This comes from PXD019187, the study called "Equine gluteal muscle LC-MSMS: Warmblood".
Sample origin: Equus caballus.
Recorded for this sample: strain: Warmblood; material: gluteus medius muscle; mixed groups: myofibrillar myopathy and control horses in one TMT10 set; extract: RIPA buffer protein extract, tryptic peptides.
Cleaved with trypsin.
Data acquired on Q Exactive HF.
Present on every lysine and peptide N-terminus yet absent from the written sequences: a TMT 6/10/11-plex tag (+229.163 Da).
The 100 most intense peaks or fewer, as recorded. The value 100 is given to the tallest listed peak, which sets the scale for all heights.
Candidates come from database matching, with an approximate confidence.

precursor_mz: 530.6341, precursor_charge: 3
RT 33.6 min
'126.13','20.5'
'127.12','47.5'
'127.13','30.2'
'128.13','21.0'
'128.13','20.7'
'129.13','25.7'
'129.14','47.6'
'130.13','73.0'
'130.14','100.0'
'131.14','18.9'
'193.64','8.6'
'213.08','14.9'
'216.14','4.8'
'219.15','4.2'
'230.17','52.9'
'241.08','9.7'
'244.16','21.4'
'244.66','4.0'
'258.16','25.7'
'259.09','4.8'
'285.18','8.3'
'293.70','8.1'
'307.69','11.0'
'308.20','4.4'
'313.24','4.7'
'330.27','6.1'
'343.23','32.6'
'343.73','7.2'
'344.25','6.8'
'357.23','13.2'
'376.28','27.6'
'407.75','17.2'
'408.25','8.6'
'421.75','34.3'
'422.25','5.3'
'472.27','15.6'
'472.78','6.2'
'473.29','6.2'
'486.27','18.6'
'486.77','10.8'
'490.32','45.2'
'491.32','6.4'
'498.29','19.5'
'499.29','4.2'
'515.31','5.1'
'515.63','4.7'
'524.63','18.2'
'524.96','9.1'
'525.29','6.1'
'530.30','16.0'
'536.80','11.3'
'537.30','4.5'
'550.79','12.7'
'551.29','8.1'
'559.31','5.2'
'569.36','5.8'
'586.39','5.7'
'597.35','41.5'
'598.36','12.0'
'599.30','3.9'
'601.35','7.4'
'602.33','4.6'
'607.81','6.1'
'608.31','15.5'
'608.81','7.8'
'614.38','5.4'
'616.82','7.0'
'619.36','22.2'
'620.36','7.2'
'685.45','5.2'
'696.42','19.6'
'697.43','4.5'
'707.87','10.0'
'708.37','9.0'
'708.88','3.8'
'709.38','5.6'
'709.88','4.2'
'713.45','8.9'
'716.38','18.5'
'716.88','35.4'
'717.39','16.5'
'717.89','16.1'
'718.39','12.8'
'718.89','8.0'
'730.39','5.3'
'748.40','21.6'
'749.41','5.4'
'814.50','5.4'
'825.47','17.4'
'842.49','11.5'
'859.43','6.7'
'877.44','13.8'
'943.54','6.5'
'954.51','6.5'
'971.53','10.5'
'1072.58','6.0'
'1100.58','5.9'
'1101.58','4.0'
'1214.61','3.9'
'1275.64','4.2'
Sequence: REVVEEENK (0.99)
Modifications: only the fixed ones | Monoisotopic mass: 1588.8826 Da | Mass error: -1.4 ppm | Bond coverage: 8 of 8
Fragment annotation:
376.28  y1
490.32  y2
619.36  y3
748.40  y4
877.44  y5
193.64  b1²⁺
515.31  b2
258.16  b2²⁺
614.38  b3
307.69  b3²⁺
713.45  b4
357.23  b4²⁺
842.49  b5
421.75  b5²⁺
971.53  b6
486.27  b6²⁺
1100.58  b7
550.79  b7²⁺
1214.61  b8
607.81  b8²⁺
473.29  y2-NH3
601.35  y3-H2O
602.33  y3-NH3
730.39  y4-H2O
859.43  y5-H2O
498.29  b2-NH3
597.35  b3-NH3
696.42  b4-NH3
825.47  b5-NH3
954.51  b6-NH3
599.30  b8-NH3²⁺
586.39  a3
685.45  a4
814.50  a5
943.54  a6
1072.58  a7
524.63  p-H2O³⁺
241.08  internal EE-H2O
259.09  internal EE
230.17  intact tag
126.13  reporter ion
127.12  reporter ion
127.13  reporter ion
128.13  reporter ion
128.13  reporter ion
129.13  reporter ion
129.14  reporter ion
130.13  reporter ion
130.14  reporter ion
131.14  reporter ion
308.20  b3²⁺ iso1
422.25  b5²⁺ iso1
486.77  b6²⁺ iso1
491.32  y2 iso1
499.29  b2-NH3 iso1
524.96  p-H2O³⁺ iso1
525.29  p-H2O³⁺ iso2
551.29  b7²⁺ iso1
598.36  b3-NH3 iso1
620.36  y3 iso1
697.43  b4-NH3 iso1
749.41  y4 iso1
1101.58  b7 iso1